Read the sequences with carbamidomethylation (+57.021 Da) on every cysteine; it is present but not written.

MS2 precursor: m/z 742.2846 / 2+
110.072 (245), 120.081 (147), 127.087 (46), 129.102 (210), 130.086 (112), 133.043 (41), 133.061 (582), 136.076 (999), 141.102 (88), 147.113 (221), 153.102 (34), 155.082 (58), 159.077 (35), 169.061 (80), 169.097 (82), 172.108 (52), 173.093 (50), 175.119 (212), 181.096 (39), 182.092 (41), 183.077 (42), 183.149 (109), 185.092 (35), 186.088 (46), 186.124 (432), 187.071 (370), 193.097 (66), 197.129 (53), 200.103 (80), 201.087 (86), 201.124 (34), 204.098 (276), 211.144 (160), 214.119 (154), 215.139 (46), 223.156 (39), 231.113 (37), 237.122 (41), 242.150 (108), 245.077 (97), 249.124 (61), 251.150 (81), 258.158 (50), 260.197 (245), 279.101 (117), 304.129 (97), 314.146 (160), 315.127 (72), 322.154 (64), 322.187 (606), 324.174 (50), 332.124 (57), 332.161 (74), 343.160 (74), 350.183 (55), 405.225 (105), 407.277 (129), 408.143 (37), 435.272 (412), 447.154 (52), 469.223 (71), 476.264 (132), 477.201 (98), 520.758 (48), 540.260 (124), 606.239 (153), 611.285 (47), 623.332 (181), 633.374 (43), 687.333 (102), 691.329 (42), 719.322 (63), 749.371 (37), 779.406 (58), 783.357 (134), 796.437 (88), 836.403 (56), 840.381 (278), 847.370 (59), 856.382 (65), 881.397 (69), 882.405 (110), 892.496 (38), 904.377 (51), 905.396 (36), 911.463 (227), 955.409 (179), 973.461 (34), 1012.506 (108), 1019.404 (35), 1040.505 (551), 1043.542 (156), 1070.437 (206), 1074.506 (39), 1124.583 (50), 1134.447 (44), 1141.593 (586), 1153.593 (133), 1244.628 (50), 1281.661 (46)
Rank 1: EGYDDGCFAFM(ox)R 99%
Monoisotopic mass: 1482.5544 Da
Intensity explained: 29%
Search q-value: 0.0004
Source protein: Chromatin-remodeling ATPase INO80 (LOC118278060, A0A9R0DZ71)
Protein positions: 858-869
Taxon: Spodoptera frugiperda
Peak identities: 175.119: y(1) +R | 322.154: y(2) +M(ox) | 469.223: y(3) +F | 540.260: y(4) +A | 687.333: y(5) +F | 847.370: y(6) +C | 904.377: y(7) +G | 1019.404: y(8) +D | 1134.447: y(9) +D | 187.071: b(2) +EG | 258.158: y(2)-CH4SO | 405.225: y(3)-CH4SO | 476.264: y(4)-CH4SO | 623.332: y(5)-CH4SO | 783.357: y(6)-CH4SO | 840.381: y(7)-CH4SO | 955.409: y(8)-CH4SO | 1070.437: y(9)-CH4SO | 169.061: b(2)-H2O | 332.124: b(3)-H2O | 447.154: b(4)-H2O | 159.077: a(2) | 120.081: Imm-F | 133.043: Imm-C(cam) | 136.076: Imm-Y

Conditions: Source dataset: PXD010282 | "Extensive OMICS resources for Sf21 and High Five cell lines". The study covers Spodoptera frugiperda and Trichoplusia ni. Conditions of this sample: strain: Sf21; material: cells; extract: tryptic peptides, high pH reversed-phase prefractionated; method: MaxQuant Andromeda peak list, HCD FTMS. Digested with trypsin. Fragments with a clear isotope pattern were recalculated as singly charged ions.